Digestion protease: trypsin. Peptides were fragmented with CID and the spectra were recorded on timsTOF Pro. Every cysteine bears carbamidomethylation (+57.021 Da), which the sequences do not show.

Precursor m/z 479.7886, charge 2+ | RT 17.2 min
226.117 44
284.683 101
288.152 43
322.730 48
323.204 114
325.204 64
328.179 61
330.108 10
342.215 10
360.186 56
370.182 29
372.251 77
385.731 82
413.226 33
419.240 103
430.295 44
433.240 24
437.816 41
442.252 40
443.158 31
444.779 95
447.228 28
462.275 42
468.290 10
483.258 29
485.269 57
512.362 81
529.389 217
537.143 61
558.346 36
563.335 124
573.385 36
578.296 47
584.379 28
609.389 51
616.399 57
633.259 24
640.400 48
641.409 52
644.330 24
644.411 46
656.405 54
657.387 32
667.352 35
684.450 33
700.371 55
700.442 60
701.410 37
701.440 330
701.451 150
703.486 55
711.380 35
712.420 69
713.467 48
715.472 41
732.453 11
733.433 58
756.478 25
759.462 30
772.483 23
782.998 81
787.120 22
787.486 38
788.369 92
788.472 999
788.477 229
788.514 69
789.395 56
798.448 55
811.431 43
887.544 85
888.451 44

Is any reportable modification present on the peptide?
No reportable modification.

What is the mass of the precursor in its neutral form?
Evaluating 2 × (m/z − 1.00728) gives 957.563 Da.

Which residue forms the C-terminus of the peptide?
The residue is arginine (R).

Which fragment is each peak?
y4 (529.389), y5 +D (644.411), y6 +G (701.440), y7 +S (788.472), y8 +V (887.544), y4-NH3 (512.362), y6-H2O++ (342.215), y7-H2O++ (385.731)

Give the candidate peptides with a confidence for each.
AVSGDKLLR, 99%

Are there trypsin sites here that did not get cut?
1 altogether: after K6.